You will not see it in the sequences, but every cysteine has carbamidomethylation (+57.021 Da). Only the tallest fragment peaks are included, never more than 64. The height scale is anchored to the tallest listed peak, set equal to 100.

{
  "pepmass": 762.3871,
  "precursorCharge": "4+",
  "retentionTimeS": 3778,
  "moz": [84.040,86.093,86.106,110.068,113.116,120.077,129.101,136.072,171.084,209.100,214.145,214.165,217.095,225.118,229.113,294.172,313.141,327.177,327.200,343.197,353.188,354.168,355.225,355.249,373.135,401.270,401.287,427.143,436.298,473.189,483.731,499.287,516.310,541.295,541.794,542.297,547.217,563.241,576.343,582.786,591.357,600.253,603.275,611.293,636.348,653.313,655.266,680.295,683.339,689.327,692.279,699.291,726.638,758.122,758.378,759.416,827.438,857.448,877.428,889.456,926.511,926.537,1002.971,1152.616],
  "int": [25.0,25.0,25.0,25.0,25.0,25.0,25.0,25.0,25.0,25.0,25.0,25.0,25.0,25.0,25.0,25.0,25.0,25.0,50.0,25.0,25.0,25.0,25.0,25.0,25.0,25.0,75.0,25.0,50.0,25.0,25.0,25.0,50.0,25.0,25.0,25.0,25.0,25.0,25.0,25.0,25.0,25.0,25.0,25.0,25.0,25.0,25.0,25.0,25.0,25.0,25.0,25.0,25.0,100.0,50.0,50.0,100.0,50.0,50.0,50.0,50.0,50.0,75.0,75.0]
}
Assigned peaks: 401.287 y3 | 516.310 y4 | 827.438 y7 | 926.511 y8 | 541.794 y10^2 | 591.357 b5 | 1152.616 b10 | 499.287 y4-NH3 | 636.348 y5-NH3 | 436.298 b4-H2O | 759.416 b7-H2O | 889.456 b8-NH3 | 1002.971 b19-NH3^2 | 758.122 precursor-NH3^4 | 343.197 internal-GVVS | 110.068 H immonium | 542.297 y10^2 M+1 | 758.378 precursor-NH3^4 M+1
Suggested sequence: QILVHADEFVHAGEAMTDGVVSSHDILR, 90%
Formula: C132H208N38O43S; Monoisotopic mass: 3045.4978 Da; Error: +7.0 ppm; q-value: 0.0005; Precursor neutral mass: 3045.519 Da; Residues whose order the peaks leave open: Q1-H5, A6-V10, H11-D18, G19-V20, S22-H24, I26-R28

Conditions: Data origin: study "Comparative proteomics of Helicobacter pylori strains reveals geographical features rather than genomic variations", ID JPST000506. Sample conditions: organism: Helicobacter pylori. enzyme=trypsin.